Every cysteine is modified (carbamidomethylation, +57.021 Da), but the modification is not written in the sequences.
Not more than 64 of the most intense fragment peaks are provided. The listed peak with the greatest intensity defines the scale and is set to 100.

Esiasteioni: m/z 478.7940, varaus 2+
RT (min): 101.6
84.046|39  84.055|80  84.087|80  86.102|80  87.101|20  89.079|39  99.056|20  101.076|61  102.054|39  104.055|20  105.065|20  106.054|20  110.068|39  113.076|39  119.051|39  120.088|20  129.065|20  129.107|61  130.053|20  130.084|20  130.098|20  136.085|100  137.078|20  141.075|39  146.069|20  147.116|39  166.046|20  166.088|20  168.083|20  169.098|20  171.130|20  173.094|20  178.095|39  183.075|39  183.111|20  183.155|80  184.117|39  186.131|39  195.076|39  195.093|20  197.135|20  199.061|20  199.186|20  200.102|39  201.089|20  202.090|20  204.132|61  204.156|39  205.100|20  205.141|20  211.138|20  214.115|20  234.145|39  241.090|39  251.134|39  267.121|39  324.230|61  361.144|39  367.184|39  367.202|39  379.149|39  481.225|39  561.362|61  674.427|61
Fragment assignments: y1 +K (147.116), y2 +S (234.145), y5 +ITL (561.362), y6 +L (674.427), y1-NH3 (130.084), b2-H2O (168.083)
Best match: NAPLITLSK, probability 90%
Mods: none
Calculated monoisotopic mass: 955.5702 Da
Precursor error: +3.4 ppm
Share of listed intensity explained: 10%
Protein: Holo-[acyl-carrier-protein] synthase (acpS, O25488)
Residues: 78-86
Species: Helicobacter pylori
Precursor neutral mass: 955.573 Da
Residues whose order the peaks leave open: N1-P3, I5-L7

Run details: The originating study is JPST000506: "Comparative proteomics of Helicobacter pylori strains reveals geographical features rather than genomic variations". The digesting enzyme was trypsin.